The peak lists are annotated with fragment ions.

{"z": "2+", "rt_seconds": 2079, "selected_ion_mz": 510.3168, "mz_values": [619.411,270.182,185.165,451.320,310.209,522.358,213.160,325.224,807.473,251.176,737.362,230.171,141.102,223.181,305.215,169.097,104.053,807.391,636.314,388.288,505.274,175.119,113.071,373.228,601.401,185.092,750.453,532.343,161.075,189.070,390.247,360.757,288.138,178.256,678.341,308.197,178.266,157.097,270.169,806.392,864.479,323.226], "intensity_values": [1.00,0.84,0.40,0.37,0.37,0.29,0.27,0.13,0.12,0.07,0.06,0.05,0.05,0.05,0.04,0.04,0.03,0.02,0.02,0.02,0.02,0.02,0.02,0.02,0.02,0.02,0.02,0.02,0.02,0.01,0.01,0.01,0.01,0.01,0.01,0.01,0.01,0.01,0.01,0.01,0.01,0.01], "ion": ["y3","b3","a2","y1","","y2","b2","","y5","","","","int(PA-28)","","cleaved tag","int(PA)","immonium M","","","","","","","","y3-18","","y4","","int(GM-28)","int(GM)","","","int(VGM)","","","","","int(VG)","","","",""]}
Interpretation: LVGMPAK[TMTpro] (98%)
Formula: C40[13C]7H83N9[15N]2O11S
Theoretical neutral mass: 1018.6170 Da
Matched intensity: 77%
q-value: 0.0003
Organism: Mus musculus
Measured neutral mass: 1018.619 Da
Order not fixed by the main ion series: L1-V2

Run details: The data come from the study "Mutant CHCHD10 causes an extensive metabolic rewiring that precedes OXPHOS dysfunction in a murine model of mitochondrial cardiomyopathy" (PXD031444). The sample under study is from Mus musculus. The sample: material: heart. The proteins underwent trypsin digestion. Instrument: Orbitrap Fusion Lumos; fragmentation: HCD.